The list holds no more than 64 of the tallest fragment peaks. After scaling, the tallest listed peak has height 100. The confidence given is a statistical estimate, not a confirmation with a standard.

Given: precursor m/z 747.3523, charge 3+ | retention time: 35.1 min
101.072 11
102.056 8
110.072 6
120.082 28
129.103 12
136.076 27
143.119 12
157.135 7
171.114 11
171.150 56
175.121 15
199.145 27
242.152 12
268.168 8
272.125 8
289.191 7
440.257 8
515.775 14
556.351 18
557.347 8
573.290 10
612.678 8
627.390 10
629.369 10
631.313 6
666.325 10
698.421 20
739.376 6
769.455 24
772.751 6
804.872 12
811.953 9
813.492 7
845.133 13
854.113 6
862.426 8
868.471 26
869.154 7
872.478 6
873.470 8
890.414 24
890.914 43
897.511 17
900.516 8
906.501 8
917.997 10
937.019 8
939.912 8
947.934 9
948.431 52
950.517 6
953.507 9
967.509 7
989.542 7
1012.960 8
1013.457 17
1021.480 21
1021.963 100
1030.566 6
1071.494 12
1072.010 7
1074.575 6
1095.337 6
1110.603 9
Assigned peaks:
m/z 175.12: y1 +R
m/z 1030.57: y8
m/z 515.78: y8++
m/z 573.29: y9++ +D
m/z 666.33: y11++ +AD
m/z 804.87: y13++ +NY
m/z 890.41: y15++ +GN
m/z 947.93: y16++ +D
m/z 1021.48: y17++ +F
m/z 199.15: b2 +VV
m/z 1012.96: y17-NH3++
m/z 171.15: a2
m/z 272.13: int. AEA
m/z 102.06: immonium E
m/z 120.08: immonium F
m/z 136.08: immonium Y
m/z 890.91: y15++ 13C
m/z 1013.46: y17-NH3++ 13C
Likeliest peptide: VVFDGNNYADDWIAEAERR
Conf.: good
Alternatives: none
Modifications: none
Elemental formula: C98H142N28O33
Calculated monoisotopic mass: 2239.0294 Da
Error: +2.5 ppm
Source protein: Glutamate-ammonia ligase (DEACI_1898, A0A8S0WND1)
Observed mass: 2239.035 Da
Likely also present: VVADHTEKSLLLLSDNVAALQAAAPAVAAK [z=4] - y3 289.19, y6 556.35, y7 627.39, y8 698.42

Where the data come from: The sample comes from Acididesulfobacillus acetoxydans. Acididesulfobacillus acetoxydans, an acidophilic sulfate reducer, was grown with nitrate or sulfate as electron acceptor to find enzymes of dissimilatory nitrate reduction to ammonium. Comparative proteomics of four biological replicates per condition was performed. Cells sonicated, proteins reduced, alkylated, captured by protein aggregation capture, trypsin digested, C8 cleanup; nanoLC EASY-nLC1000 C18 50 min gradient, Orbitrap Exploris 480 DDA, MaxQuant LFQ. Recorded for this sample: strain: DSM 29876; material: cells; medium: anoxic basal medium with glycerol and yeast extract; time: mid-exponential phase; treatment: sulfate as electron acceptor (20 mM sulfate). Proteolytic enzyme: trypsin. Tandem mass spectra were obtained on Orbitrap Exploris 480 by means of HCD fragmentation.